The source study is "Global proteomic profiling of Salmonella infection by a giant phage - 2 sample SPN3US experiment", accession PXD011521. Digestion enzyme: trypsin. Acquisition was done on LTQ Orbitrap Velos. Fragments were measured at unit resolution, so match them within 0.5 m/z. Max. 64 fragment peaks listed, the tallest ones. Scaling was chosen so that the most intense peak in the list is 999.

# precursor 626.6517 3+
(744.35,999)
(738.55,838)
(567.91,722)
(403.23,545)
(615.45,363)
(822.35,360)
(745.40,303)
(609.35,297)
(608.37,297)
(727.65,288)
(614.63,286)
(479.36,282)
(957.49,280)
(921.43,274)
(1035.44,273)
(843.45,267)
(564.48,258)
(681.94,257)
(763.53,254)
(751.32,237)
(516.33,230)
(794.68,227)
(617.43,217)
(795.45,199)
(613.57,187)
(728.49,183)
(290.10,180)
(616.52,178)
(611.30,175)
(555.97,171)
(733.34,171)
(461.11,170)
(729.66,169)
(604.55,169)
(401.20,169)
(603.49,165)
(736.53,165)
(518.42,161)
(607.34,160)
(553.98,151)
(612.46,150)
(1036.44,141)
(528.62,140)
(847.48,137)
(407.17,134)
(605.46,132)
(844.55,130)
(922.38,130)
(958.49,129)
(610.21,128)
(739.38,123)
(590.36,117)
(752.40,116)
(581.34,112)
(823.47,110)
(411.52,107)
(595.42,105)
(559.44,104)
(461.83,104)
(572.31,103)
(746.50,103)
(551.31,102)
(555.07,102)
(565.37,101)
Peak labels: 290.10 -> y2 | 403.23 -> y3 | 407.17 -> b4 | 479.36 -> y8^2+ | 516.33 -> y4 | 518.42 -> b11^2+ | 564.48 -> y10^2+ | 567.91 -> b12^2+ | 681.94 -> b14^2+ | 733.34 -> b8-H2O | 736.53 -> y14^2+ | 738.55 -> b15^2+ | 744.35 -> y6 | 745.40 -> y6 13C | 751.32 -> b8 | 752.40 -> b8 13C | 822.35 -> b9 | 823.47 -> b9 13C | 843.45 -> y7 | 844.55 -> y7 13C | 921.43 -> b10 | 922.38 -> b10 13C | 957.49 -> y8 | 958.49 -> y8 13C | 1035.44 -> b11 | 1036.44 -> b11 13C
Call: FGMAGSSIAVNVNNLLDR
How sure: 99%
Alternatives: n/a
PTMs: none; Chemical formula: C80H132N24O26S; Calculated mass: 1876.9465 Da; Precursor mass error: -7.1 ppm; Matched intensity: 54%; Bond coverage: 9 of 17; Observed mass: 1876.933 Da